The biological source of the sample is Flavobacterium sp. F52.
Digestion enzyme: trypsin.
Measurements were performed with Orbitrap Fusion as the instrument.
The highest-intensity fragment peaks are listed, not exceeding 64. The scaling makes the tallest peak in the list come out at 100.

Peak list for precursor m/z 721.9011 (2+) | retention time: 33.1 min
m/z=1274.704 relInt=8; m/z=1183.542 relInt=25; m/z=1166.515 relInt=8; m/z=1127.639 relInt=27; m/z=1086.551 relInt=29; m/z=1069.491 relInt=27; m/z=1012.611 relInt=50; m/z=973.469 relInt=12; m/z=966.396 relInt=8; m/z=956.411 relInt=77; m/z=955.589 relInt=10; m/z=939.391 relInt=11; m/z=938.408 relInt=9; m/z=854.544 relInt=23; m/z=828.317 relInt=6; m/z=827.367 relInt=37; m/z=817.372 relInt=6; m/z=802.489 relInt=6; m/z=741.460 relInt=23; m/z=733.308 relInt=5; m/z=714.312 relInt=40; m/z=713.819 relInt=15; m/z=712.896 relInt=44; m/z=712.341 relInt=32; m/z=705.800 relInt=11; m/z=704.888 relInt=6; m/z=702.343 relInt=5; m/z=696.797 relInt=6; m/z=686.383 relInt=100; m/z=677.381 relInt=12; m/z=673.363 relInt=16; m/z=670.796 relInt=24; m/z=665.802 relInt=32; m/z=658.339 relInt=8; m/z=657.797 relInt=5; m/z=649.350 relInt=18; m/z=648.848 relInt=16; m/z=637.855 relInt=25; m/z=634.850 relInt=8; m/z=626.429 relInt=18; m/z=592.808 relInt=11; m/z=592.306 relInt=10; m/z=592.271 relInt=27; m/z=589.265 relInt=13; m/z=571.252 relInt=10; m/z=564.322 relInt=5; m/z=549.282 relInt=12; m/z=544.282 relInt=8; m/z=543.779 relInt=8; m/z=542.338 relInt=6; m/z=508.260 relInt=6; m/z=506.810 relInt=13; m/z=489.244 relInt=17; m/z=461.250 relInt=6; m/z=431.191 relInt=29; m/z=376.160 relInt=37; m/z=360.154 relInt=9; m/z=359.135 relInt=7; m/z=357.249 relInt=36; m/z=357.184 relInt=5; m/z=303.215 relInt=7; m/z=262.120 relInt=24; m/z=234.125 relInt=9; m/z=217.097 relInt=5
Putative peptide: APFDGTIDRIPLK
Chance of being right: 99%
Other candidates: none found
Mods: none; Chemical formula: C66H107N17O19; Calculated mass: 1441.7929 Da; Explained intensity: 50%; Bonds covered: 12 of 12; Neutral mass: 1441.788 Da
Explained peaks:
357.249	y3+
360.154	internal PFD
431.191	b4+
506.810	y9++
543.779	b10++
544.282	b10++ isotope
564.322	y10++
571.252	b6-H2O+
589.265	b6+
592.306	b11++
592.808	b11++ isotope
626.429	y5+
637.855	y11++
648.848	b12++
649.350	b12++ isotope
677.381	y12-H2O++
686.383	y12++
702.343	b7+
712.896	precursor-H2O++
741.460	y6+
817.372	b8+
854.544	y7+
955.589	y8+
973.469	b9+
1012.611	y9+
1086.551	b10+
1127.639	y10+
1274.704	y11+
Probable second peptide in the scan: NFNIEDYMDRK/2 at m/z 722.83, with y2+ 303.215, b3+ 376.160, b4+ 489.244, y4+ 549.282, y5+ 712.341, b6+ 733.308, y6+ 827.367, y7+ 956.411, y8+ 1069.491, y9+ 1183.542